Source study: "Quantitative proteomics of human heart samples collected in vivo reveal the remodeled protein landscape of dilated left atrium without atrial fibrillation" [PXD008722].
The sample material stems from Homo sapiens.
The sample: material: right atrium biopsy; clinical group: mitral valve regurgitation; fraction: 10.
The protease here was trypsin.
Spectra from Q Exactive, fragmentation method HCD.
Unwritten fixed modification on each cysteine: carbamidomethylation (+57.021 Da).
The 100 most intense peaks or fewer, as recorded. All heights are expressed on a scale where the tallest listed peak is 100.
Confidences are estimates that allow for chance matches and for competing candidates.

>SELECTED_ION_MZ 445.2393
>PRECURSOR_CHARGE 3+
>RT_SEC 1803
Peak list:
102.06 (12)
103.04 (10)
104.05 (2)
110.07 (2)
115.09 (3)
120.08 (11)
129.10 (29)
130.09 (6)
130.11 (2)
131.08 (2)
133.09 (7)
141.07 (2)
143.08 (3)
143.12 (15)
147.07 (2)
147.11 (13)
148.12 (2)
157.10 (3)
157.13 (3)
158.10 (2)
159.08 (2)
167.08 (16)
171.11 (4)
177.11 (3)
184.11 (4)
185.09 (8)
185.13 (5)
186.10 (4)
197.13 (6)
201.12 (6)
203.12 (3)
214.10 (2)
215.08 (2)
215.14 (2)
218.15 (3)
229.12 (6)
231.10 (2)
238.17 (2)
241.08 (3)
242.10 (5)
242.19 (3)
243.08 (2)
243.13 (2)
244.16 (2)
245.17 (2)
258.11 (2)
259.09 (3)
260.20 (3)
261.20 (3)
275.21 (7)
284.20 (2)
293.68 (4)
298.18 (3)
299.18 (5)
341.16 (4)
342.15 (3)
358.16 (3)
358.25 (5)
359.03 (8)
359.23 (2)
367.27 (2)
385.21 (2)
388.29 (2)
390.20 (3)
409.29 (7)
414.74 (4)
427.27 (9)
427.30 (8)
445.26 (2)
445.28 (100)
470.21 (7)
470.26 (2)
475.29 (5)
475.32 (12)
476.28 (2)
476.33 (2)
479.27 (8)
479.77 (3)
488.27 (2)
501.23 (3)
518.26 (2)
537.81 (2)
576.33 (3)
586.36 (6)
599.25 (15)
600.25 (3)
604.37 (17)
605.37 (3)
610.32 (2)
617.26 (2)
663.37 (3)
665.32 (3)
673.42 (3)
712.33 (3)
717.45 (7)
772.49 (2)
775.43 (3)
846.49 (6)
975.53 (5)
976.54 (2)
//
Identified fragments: [(147.11, "y1 +K"), (275.21, "y2 +K"), (388.29, "y3 +L"), (475.32, "y4 +S"), (238.17, "y4²⁺"), (604.37, "y5 +E"), (717.45, "y6 +I"), (359.23, "y6²⁺"), (846.49, "y7 +E"), (975.53, "y8 +E"), (488.27, "y8²⁺"), (537.81, "y9²⁺ +V"), (617.26, "b5"), (129.10, "y1-H2O"), (130.09, "y1-NH3"), (586.36, "y5-H2O"), (293.68, "y5-H2O²⁺"), (414.74, "y7-H2O²⁺"), (479.27, "y8-H2O²⁺"), (242.10, "b2-H2O"), (243.08, "b2-NH3"), (341.16, "b3-H2O"), (342.15, "b3-NH3"), (470.21, "b4-H2O"), (599.25, "b5-H2O"), (712.33, "b6-H2O"), (358.16, "internal VEE"), (102.06, "E immonium"), (104.05, "M immonium"), (130.11, "y1-H2O M+1"), (148.12, "y1 M+1"), (476.33, "y4 M+1"), (479.77, "y8-H2O²⁺ M+1"), (600.25, "b5-H2O M+1"), (605.37, "y5 M+1"), (976.54, "y8 M+1")]
Putative peptide: QMVEEIESLKK 0.99
Formula: C57H100N14O20S; Calculated monoisotopic mass: 1332.6959 Da; Error: +0.1 ppm; Explained intensity: 37%; Bonds covered: 9 of 10; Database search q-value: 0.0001; Species: Homo sapiens; Precursor neutral mass: 1332.696 Da; Residues whose order the peaks leave open: Q1-M2